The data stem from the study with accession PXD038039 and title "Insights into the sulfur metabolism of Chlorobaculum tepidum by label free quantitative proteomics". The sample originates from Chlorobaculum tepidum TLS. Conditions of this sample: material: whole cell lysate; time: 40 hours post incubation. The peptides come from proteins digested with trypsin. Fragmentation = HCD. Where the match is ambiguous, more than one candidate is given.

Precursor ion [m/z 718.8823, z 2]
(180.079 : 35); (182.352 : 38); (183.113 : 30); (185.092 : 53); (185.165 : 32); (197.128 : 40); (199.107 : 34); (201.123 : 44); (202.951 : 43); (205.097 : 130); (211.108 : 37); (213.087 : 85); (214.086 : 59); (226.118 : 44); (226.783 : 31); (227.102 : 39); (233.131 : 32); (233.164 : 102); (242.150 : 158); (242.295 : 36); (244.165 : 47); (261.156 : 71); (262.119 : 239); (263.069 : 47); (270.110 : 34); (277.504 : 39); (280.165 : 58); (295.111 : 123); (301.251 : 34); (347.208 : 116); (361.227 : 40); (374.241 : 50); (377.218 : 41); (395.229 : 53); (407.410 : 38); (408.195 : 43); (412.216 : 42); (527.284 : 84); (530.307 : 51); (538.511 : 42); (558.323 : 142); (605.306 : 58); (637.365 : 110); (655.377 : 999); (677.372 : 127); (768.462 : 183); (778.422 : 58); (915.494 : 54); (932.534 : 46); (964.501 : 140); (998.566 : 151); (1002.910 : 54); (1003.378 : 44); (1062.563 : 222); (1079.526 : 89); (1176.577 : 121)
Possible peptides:
1) GFGIFM(ox)LPPSINK, very strong, 99%
PTMs: oxidation on M6
Theoretical neutral mass: 1435.7534 Da
Cleavages seen: 9 of 12
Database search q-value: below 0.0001
Protein match: DNA polymerase III subunit alpha (dnaE, Q8KE50)
Protein positions: 832-844
Species: Chlorobaculum tepidum
Measured neutral mass: 1435.750 Da
Stretches of unproven order: G1-F2, P9-S10, N12-K13
Explained peaks: 261.156 y2, 374.241 y3, 558.323 y5, 655.377 y6, 768.462 y7, 915.494 y8, 1062.563 y9, 205.097 b2, 262.119 b3, 637.365 y6-H2O, 998.566 y9-CH4SO, 605.306 b6-CH4SO, 183.113 internal-SI-H2O, 185.092 internal-PS, 201.123 internal-SI, 295.111 internal-FM(ox), 395.229 internal-LPPS, 408.195 internal-IFM(ox), 412.216 internal-PSIN